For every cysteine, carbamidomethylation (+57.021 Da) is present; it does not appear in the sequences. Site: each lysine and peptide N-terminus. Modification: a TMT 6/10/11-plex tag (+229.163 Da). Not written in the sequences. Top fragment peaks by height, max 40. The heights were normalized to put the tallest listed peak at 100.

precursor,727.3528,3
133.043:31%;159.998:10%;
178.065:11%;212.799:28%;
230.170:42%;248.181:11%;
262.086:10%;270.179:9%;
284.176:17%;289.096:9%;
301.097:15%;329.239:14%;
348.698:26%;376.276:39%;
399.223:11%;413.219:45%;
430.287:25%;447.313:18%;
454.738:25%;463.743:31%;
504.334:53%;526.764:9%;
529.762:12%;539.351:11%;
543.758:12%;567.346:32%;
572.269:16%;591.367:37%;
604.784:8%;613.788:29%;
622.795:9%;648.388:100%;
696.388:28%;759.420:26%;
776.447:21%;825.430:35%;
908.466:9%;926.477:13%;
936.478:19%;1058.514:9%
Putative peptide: VTHEETCGTCQGSGAK
Est. probability: 99%
Theoretical neutral mass: 2179.0403 Da
Bond coverage: 15 of 15
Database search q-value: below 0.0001
Source protein: Chaperone protein DnaJ (dnaJ, Q5N0G1)
Residues: 142-157
Organism: Synechococcus sp.
Precursor neutral mass: 2179.037 Da
Annotated peaks: 133.043 (immonium C(cam)), 230.170 (intact tag), 262.086 (internal TC), 284.176 (b3^2), 289.096 (internal CQ), 329.239 (b1), 348.698 (b4^2), 376.276 (y1), 413.219 (b5^2), 430.287 (b2), 447.313 (y2), 454.738 (b6-18^2), 463.743 (b6^2), 504.334 (y3), 539.351 (a3), 543.758 (b7^2), 567.346 (b3), 572.269 (b8^2), 591.367 (y4), 613.788 (b9-18^2), 622.795 (b9^2), 648.388 (y5), 696.388 (b4), 759.420 (y6-17), 776.447 (y6), 825.430 (b5), 908.466 (b6-18), 926.477 (b6), 936.478 (y7)

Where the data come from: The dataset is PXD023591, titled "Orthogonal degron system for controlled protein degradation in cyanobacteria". The sample was sourced from Synechococcus elongatus PCC 7942 = FACHB-805. Sample conditions: strain: PCC 7942; method: TMT labelling, nanoLC-MS/MS Q Exactive HF-X, HCD DDA; mixed conditions: uninduced, 2 h induced, 4 h induced degron system (3 replicates each). Protease for the digest: trypsin.